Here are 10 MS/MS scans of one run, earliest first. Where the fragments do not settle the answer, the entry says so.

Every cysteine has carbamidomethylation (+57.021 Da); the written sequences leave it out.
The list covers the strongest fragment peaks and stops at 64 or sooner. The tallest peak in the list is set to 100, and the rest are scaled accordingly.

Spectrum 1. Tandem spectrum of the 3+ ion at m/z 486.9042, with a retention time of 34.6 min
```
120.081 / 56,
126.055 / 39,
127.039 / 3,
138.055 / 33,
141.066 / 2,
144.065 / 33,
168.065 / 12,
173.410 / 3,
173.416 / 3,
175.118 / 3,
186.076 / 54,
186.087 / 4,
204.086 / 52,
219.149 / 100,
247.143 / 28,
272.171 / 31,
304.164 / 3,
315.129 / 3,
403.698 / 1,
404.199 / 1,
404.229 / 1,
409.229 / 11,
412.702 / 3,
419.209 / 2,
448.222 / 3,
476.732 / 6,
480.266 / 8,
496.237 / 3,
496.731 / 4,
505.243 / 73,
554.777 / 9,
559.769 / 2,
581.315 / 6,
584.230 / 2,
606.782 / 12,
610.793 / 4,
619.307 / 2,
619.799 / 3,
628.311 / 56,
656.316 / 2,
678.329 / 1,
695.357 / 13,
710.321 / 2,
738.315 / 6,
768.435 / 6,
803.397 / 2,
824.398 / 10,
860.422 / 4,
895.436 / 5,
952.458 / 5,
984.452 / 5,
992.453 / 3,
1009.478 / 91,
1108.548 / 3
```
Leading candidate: FVGGAENT(+203.08)AHPR [90%]
Modifications: O-linked sugar of composition HexNAc1 on T8; Precursor mass error: +0.6 ppm; Matched intensity: 89%; Bond coverage: 11 of 11; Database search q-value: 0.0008; Residues the ladder does not order: none
Assignments: [(120.08, "Imm-F"), (138.06, "HexNAc fragment oxonium"), (144.07, "HexNAc fragment oxonium"), (168.07, "HexNAc-2H2O oxonium"), (175.12, "y1"), (186.08, "HexNAc-H2O oxonium"), (186.09, "internal GGA"), (204.09, "HexNAc oxonium"), (219.15, "a2"), (247.14, "b2"), (272.17, "y2"), (304.16, "b3"), (315.13, "internal AEN"), (403.70, "y7-H2O^2+"), (404.20, "y7-H2O^2+ iso1"), (409.23, "y3"), (412.70, "y7^2+"), (419.21, "Y0^3+"), (448.22, "y8^2+"), (476.73, "y9^2+"), (480.27, "y4"), (496.24, "y10-H2O^2+"), (496.73, "y10-NH3^2+"), (505.24, "y10^2+"), (554.78, "y11^2+"), (581.32, "y5"), (628.31, "Y0^2+"), (678.33, "y6-NH3"), (695.36, "y6"), (824.40, "y7"), (895.44, "y8"), (952.46, "y9"), (984.45, "b10"), (992.45, "y10-NH3"), (1009.48, "y10"), (1108.55, "y11")]

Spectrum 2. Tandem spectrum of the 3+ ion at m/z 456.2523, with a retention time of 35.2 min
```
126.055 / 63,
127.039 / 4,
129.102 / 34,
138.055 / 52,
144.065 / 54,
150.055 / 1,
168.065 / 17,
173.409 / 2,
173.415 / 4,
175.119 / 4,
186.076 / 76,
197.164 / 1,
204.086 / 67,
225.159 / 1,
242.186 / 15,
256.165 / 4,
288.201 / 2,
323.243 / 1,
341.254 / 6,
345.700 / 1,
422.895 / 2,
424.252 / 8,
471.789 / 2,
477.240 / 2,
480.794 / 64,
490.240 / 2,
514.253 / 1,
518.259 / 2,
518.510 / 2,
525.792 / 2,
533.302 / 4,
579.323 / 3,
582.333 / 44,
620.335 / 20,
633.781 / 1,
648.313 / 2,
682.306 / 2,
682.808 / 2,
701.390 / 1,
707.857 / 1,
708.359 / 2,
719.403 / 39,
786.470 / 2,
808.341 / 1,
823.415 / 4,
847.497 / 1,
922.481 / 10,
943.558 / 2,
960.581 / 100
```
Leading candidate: LKVSSTAVR with O-linked sugar of composition HexNAc2 (+406.159 Da) (unlocalised) [90%]
Assignments: [(138.06, "HexNAc fragment oxonium"), (144.07, "HexNAc fragment oxonium"), (168.07, "HexNAc-2H2O oxonium"), (175.12, "y1"), (186.08, "HexNAc-H2O oxonium"), (204.09, "HexNAc oxonium"), (225.16, "b2-NH3"), (242.19, "b2"), (323.24, "b3-H2O"), (341.25, "b3"), (424.25, "y8^2+"), (480.79, "Y0^2+"), (533.30, "y5"), (582.33, "Y1^2+"), (620.34, "y6"), (701.39, "y7-H2O"), (719.40, "y7"), (786.47, "b8"), (847.50, "y8"), (960.58, "Y0")]

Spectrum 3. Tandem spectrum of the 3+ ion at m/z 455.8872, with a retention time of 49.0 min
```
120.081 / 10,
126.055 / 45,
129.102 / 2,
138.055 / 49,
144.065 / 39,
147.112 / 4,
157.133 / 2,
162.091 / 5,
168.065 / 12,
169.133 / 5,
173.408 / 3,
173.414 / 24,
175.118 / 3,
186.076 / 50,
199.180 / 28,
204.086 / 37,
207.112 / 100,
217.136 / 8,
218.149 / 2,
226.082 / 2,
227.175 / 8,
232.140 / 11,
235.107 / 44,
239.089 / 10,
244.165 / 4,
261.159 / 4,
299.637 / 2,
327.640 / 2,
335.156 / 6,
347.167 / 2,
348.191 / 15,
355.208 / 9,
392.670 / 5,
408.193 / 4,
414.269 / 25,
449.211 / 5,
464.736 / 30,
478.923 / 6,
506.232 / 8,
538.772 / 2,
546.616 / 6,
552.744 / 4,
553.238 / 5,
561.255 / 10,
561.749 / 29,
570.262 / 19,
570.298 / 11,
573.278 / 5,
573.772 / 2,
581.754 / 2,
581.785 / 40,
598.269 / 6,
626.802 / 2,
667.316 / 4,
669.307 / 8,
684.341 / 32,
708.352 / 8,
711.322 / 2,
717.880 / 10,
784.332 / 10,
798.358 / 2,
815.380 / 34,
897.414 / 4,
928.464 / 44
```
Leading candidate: SFLMNSQHAK with O-linked sugar of composition HexNAc1 (+203.079 Da) (unlocalised) [90%]
Assignments: [(120.08, "Imm-F"), (129.10, "y1-H2O"), (138.06, "HexNAc fragment oxonium"), (144.07, "HexNAc fragment oxonium"), (147.11, "y1"), (168.07, "HexNAc-2H2O oxonium"), (186.08, "HexNAc-H2O oxonium"), (204.09, "HexNAc oxonium"), (207.11, "a2"), (218.15, "y2"), (235.11, "b2"), (261.16, "internal FL"), (348.19, "b3"), (355.21, "y3"), (408.19, "y7^2+"), (464.74, "y8^2+"), (570.30, "y5"), (581.79, "Y0^2+"), (667.32, "y6-NH3"), (684.34, "y6"), (798.36, "y7-NH3"), (815.38, "y7"), (928.46, "y8")]

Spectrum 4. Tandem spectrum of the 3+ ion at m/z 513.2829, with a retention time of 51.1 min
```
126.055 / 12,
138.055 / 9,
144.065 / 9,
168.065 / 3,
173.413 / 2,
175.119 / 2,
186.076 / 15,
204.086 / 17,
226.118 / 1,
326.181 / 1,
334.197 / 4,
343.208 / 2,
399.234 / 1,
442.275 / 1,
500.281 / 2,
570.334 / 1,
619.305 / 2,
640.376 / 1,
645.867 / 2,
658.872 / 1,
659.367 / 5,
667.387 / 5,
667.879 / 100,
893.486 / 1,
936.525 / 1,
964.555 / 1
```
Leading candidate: RLET(+203.08)PAPQVPAR [90%]
Modifications: O-linked sugar of composition HexNAc1 on T4; Precursor mass error: +0.6 ppm; Matched intensity: 87%; Bond coverage: 7 of 11; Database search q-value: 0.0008; Residues the ladder does not order: R1-E3, P5-A6, P10-A11
Assignments: [(138.06, "HexNAc fragment oxonium"), (144.07, "HexNAc fragment oxonium"), (168.07, "HexNAc-2H2O oxonium"), (175.12, "y1"), (186.08, "HexNAc-H2O oxonium"), (204.09, "HexNAc oxonium"), (226.12, "internal PQ"), (326.18, "y3-NH3"), (334.20, "y6^2+"), (343.21, "y3"), (399.23, "b3"), (442.28, "y4"), (500.28, "b4"), (570.33, "y5"), (667.39, "y6"), (667.88, "Y0^2+"), (893.49, "b8"), (936.53, "y9")]

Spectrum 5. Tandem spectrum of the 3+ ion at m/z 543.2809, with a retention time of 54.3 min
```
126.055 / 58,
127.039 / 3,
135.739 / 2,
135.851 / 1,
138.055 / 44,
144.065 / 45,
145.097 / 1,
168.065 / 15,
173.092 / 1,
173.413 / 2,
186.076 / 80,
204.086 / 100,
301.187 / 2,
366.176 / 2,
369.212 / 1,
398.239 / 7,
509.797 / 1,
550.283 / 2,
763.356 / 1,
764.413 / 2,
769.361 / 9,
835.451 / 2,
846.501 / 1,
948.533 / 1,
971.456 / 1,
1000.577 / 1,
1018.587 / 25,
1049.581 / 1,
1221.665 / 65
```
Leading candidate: unknown

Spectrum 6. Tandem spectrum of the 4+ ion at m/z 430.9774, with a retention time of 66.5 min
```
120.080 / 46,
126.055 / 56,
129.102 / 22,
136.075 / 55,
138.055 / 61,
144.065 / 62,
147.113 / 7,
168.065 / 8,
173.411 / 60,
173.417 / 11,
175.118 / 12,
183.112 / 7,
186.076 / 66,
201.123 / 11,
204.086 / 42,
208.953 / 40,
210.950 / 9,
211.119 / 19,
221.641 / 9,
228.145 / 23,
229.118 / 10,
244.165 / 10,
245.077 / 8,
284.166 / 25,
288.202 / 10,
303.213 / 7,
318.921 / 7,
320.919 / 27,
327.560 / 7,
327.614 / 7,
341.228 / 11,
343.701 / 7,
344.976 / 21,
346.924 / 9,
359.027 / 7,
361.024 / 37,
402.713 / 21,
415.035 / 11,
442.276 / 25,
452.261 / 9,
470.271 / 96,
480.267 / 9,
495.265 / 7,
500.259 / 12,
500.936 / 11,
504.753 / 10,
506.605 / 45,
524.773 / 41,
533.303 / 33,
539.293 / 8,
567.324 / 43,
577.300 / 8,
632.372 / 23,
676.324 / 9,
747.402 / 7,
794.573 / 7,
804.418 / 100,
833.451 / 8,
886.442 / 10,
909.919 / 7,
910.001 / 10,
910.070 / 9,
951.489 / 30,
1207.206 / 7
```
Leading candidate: ARLEPFGDVT(+203.08)ERK [90%]
Modifications: O-linked sugar of composition HexNAc1 on T10; Precursor mass error: +0.8 ppm; Matched intensity: 62%; Bond coverage: 10 of 12; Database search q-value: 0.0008; Residues the ladder does not order: A1-R2, T10-E11
Assignments: [(120.08, "Imm-F"), (129.10, "y1-H2O"), (138.06, "HexNAc fragment oxonium"), (144.07, "HexNAc fragment oxonium"), (147.11, "y1"), (168.07, "HexNAc-2H2O oxonium"), (183.11, "internal VT-H2O"), (186.08, "HexNAc-H2O oxonium"), (201.12, "internal VT"), (204.09, "HexNAc oxonium"), (211.12, "b2-NH3"), (228.15, "b2"), (284.17, "b5^2+"), (303.21, "y2"), (341.23, "b3"), (402.71, "y7^2+"), (442.28, "a4"), (452.26, "b4-H2O"), (470.27, "b4"), (506.61, "Y0^3+"), (524.77, "y9^2+"), (533.30, "y4"), (567.32, "b5"), (632.37, "y5"), (747.40, "y6"), (804.42, "y7"), (886.44, "b8"), (951.49, "y8")]

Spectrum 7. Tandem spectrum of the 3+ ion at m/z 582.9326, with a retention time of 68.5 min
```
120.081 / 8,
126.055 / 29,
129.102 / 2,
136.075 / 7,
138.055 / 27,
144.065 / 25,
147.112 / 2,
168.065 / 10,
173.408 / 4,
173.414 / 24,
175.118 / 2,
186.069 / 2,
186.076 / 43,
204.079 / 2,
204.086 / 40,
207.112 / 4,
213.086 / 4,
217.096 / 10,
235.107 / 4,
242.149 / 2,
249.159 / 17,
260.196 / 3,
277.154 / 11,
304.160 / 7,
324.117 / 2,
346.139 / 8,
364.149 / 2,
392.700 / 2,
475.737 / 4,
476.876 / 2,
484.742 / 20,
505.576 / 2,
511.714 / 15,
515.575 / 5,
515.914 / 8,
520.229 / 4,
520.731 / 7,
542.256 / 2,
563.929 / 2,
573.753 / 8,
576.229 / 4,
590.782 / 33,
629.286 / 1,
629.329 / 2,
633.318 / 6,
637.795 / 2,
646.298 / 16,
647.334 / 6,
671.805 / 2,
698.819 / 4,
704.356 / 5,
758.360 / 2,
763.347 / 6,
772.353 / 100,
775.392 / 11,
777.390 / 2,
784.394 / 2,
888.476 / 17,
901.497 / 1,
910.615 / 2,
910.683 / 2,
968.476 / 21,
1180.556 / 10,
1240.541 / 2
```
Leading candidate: FSEPDPSHTLEER and O-linked sugar of composition HexNAc1 (+203.079 Da), position not fixed by the fragments [90%]
Assignments: [(120.08, "Imm-F"), (138.06, "HexNAc fragment oxonium"), (144.07, "HexNAc fragment oxonium"), (168.07, "HexNAc-2H2O oxonium"), (175.12, "y1"), (186.08, "HexNAc-H2O oxonium"), (204.09, "HexNAc oxonium"), (207.11, "a2"), (213.09, "internal PD"), (217.10, "b2-H2O"), (235.11, "b2"), (304.16, "y2"), (346.14, "b3-H2O"), (364.15, "b3"), (392.70, "y6^2+"), (475.74, "y8-H2O^2+"), (484.74, "y8^2+"), (542.26, "y9^2+"), (576.23, "b5"), (590.78, "y10^2+"), (629.33, "y5-H2O"), (646.30, "y11-H2O^2+"), (647.33, "y5"), (698.82, "y12^2+"), (772.35, "Y0^2+"), (784.39, "y6"), (968.48, "y8"), (1180.56, "y10"), (1240.54, "b11")]

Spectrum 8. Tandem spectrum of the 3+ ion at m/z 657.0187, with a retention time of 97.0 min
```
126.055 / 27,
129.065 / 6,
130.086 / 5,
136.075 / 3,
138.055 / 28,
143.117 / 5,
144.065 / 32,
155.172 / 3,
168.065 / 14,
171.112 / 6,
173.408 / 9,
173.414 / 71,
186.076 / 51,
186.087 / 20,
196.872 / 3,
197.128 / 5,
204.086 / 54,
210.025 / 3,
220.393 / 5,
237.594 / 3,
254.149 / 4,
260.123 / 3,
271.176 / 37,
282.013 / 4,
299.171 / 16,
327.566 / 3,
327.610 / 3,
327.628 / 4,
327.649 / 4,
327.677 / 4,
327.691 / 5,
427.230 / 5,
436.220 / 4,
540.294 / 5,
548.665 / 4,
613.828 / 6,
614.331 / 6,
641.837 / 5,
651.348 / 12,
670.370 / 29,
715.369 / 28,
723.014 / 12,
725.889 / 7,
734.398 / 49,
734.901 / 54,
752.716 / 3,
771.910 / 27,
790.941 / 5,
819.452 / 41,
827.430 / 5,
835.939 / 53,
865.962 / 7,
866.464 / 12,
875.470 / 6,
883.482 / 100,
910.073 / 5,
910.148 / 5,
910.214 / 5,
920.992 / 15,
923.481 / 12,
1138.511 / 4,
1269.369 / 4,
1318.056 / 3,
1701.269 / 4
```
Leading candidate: GAGLQLFRPSGITTGYK, carrying O-linked sugar of composition HexNAc1 (+203.079 Da) at an undetermined site [90%]
Assignments: [(129.07, "b2"), (130.09, "y1-NH3"), (136.08, "Imm-Y"), (138.06, "HexNAc fragment oxonium"), (143.12, "internal GL-CO"), (144.07, "HexNAc fragment oxonium"), (168.07, "HexNAc-2H2O oxonium"), (171.11, "internal GL"), (186.08, "HexNAc-H2O oxonium"), (186.09, "b3"), (204.09, "HexNAc oxonium"), (260.12, "internal TTG"), (271.18, "a4"), (299.17, "b4"), (427.23, "b5"), (540.29, "y10^2+"), (613.83, "y11^2+"), (614.33, "y11^2+ iso1"), (670.37, "y12^2+"), (725.89, "y13-NH3^2+"), (734.40, "y13^2+"), (734.90, "y13^2+ iso1"), (790.94, "y14^2+"), (819.45, "y15^2+"), (883.48, "Y0^2+"), (923.48, "y9")]

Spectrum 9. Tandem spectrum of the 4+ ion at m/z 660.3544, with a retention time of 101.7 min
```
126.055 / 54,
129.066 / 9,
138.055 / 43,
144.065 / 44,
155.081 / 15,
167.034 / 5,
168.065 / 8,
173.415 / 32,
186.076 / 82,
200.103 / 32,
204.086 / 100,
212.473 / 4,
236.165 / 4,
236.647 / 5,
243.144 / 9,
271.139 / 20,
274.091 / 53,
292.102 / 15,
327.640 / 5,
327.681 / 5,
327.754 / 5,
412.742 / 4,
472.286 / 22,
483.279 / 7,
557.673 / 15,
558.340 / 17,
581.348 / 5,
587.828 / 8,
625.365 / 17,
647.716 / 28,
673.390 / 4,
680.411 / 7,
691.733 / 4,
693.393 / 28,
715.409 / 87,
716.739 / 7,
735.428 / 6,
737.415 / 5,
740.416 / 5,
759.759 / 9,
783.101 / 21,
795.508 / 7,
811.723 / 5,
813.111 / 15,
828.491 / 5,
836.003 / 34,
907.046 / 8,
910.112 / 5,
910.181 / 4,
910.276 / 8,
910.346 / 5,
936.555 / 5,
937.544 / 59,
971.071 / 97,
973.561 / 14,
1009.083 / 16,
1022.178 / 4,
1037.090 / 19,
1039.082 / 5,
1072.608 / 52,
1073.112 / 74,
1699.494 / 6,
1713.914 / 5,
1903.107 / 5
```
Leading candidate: no peptide assigned

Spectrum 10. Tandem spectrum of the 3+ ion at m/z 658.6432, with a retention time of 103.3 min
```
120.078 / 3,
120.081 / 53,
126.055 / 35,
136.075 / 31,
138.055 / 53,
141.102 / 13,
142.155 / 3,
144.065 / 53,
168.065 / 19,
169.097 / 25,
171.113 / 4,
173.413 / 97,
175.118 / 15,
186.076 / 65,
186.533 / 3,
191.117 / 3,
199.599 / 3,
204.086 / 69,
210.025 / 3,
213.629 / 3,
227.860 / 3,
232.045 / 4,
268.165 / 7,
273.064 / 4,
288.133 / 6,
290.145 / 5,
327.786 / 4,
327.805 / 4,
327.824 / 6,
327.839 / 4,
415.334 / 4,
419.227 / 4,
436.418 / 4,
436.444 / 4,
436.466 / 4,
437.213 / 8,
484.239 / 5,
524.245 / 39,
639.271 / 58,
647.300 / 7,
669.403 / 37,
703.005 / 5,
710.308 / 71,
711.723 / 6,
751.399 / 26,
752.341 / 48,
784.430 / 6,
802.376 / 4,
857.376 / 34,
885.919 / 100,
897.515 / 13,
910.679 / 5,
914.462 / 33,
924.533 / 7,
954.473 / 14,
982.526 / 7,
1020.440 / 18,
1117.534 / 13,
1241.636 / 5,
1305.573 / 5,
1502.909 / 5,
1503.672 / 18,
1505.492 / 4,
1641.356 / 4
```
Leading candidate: APVPTGEVYFADSFDR, carrying O-linked sugar of composition HexNAc1 (+203.079 Da) at an undetermined site [90%]
Assignments: [(120.08, "Imm-F"), (136.08, "Imm-Y"), (138.06, "HexNAc fragment oxonium"), (141.10, "a2"), (144.07, "HexNAc fragment oxonium"), (168.07, "HexNAc-2H2O oxonium"), (169.10, "b2"), (175.12, "y1"), (186.08, "HexNAc-H2O oxonium"), (204.09, "HexNAc oxonium"), (268.17, "b3"), (290.15, "y2"), (437.21, "y3"), (484.24, "internal PTGEV"), (524.25, "y4"), (639.27, "y5"), (647.30, "internal PTGEVY"), (710.31, "y6"), (751.40, "b8"), (752.34, "y13^2+"), (857.38, "y7"), (885.92, "Y0^2+"), (914.46, "b9"), (1020.44, "y8"), (1305.57, "y11"), (1503.67, "y13")]

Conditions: Species of origin: Homo sapiens. The sample: material: cells; extract: tryptic digest, VVA lectin enrichment (Tn glycopeptides). Proteolytic enzyme: trypsin. Measured on Orbitrap Fusion (HCD).